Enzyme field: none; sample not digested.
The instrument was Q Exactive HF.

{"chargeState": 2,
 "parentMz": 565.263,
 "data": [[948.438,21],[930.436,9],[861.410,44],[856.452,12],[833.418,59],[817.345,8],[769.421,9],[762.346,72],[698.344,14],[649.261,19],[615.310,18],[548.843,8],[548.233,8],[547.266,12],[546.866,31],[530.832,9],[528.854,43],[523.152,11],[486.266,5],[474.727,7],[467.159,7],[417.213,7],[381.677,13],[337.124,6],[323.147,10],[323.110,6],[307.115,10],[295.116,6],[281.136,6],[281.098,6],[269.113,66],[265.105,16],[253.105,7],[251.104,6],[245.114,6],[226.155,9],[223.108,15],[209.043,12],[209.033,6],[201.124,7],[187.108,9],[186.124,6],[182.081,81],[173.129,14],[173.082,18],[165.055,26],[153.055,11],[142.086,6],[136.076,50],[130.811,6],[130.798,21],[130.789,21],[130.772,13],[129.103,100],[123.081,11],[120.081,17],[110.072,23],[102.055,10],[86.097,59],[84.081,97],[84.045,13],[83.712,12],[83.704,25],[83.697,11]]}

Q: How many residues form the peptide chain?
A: 9 residues.

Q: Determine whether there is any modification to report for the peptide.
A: Yes, modified as follows: oxidation on M6.

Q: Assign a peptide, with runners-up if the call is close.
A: {"ISREEM[Oxidation]VSY": "very high, 99%"}

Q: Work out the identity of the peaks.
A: 84.045 is immonium E-H2O, 86.097 is immonium L/I, 102.055 is immonium E, 136.076 is immonium Y, 173.129 is a_2, 182.081 is y_1, 201.124 is b_2, 251.104 is y_2-H2O, 269.113 is y_2, 381.677 is b_6^2+, 474.727 is b_8^2+, 486.266 is b_4, 615.310 is b_5, 698.344 is b_6-CH4SO, 762.346 is b_6, 833.418 is a_7, 861.410 is b_7, 930.436 is b_8-H2O, 948.438 is b_8

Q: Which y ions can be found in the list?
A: y1 and y2.

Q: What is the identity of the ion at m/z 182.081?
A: Identity of m/z 182.081: y_1 - the last residue (Y), charge 1+.